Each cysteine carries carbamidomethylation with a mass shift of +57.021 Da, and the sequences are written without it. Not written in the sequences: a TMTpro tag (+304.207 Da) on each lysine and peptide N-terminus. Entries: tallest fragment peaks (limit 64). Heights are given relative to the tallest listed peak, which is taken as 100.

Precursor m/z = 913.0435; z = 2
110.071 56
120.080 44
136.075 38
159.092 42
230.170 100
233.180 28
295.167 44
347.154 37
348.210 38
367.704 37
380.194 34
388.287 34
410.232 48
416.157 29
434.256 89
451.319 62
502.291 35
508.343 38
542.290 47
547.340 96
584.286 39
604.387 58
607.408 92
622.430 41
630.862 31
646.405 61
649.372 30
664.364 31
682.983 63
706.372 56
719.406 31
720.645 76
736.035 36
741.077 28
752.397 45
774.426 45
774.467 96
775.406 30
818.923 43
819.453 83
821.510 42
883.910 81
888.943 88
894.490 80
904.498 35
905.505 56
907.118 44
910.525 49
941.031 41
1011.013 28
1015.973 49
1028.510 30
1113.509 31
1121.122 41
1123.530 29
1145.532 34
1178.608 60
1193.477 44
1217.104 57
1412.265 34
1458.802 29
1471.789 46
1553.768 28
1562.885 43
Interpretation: ELVQMVVDGVK [99%]
Modified residues: only the fixed ones
Bonds covered: 8 of 10
Protein match: Creatine kinase B-type (CKB, P12277)
Species: Homo sapiens
Termini: one end was not made by the enzyme
Assignments:
110.071 56 ?
120.080 44 ?
136.075 38 ?
159.092 42 ?
230.170 100 ?
233.180 28 ?
295.167 44 ?
347.154 37 ?
348.210 38 ?
367.704 37 ?
380.194 34 ?
388.287 34 ?
410.232 48 ?
416.157 29 ?
434.256 89 b1
451.319 62 y1
502.291 35 ?
508.343 38 ?
542.290 47 ?
547.340 96 b2
584.286 39 ?
604.387 58 ?
607.408 92 y3
622.430 41 ?
630.862 31 y9-H2O^2
646.405 61 b3
649.372 30 ?
664.364 31 ?
682.983 63 ?
706.372 56 ?
719.406 31 ?
720.645 76 ?
736.035 36 ?
741.077 28 ?
752.397 45 ?
774.426 45 ?
774.467 96 b4
775.406 30 ?
818.923 43 ?
819.453 83 ?
821.510 42 y5
883.910 81 ?
888.943 88 ?
894.490 80 ?
904.498 35 ?
905.505 56 b5
907.118 44 ?
910.525 49 ?
941.031 41 ?
1011.013 28 ?
1015.973 49 ?
1028.510 30 ?
1113.509 31 ?
1121.122 41 ?
1123.530 29 ?
1145.532 34 ?
1178.608 60 ?
1193.477 44 ?
1217.104 57 ?
1412.265 34 ?
1458.802 29 ?
1471.789 46 ?
1553.768 28 ?
1562.885 43 ?

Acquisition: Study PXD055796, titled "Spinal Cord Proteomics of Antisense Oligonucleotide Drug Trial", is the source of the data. Derived from Homo sapiens. Recorded for this sample: run type: fraction series; material: spinal cord tissue; extract: high-pH reversed-phase peptide fraction; fraction: 05. Proteolysis: trypsin. The instrument in this experiment was Orbitrap Astral; ions were fragmented by HCD.